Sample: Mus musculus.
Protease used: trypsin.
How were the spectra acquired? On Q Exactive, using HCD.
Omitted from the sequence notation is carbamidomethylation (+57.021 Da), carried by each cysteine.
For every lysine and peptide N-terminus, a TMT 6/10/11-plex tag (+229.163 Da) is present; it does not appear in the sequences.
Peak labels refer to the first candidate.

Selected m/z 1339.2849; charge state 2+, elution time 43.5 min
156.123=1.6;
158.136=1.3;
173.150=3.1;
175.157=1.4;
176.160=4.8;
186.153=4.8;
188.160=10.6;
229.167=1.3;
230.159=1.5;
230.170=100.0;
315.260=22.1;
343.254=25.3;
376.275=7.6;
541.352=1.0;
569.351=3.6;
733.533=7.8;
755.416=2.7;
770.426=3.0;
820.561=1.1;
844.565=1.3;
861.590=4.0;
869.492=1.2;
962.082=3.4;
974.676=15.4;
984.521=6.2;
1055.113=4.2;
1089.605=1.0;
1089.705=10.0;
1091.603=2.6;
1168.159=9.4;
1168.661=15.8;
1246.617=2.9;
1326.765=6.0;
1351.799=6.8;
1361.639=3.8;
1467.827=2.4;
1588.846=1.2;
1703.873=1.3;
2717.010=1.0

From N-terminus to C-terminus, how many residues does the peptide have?
15 amino acid residues.

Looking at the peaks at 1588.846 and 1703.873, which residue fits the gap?
The step is 115.027; aspartate (D) has residue mass 115.027 and matches it.

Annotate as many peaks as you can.
230.170 intact tag
315.260 a1
343.254 b1
376.275 y1
541.352 a3
569.351 b3
733.533 y2
755.416 b5
770.426 int PEGEK
844.565 y3-17
861.590 y3
869.492 int PEGEKV
962.082 y10(2+)
974.676 y4
1055.113 y12(2+)
1089.705 y5
1168.159 y14(2+)
1168.661 y14(2+) M+1
1326.765 b8
1351.799 y7
1588.846 b10
1703.873 b11

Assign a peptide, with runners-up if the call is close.
IPEGEKVDFDDIQKK [99%]

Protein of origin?
Troponin T, fast skeletal muscle (Tnnt3, Q9QZ47), residues 62 to 76.

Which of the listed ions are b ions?
b1, b3, b5, b8, b10 and b11.

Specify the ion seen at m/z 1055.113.
Peak m/z 1055.113 -> y12(2+): the last 12 residues (GEKVDFDDIQKK), charge 2+.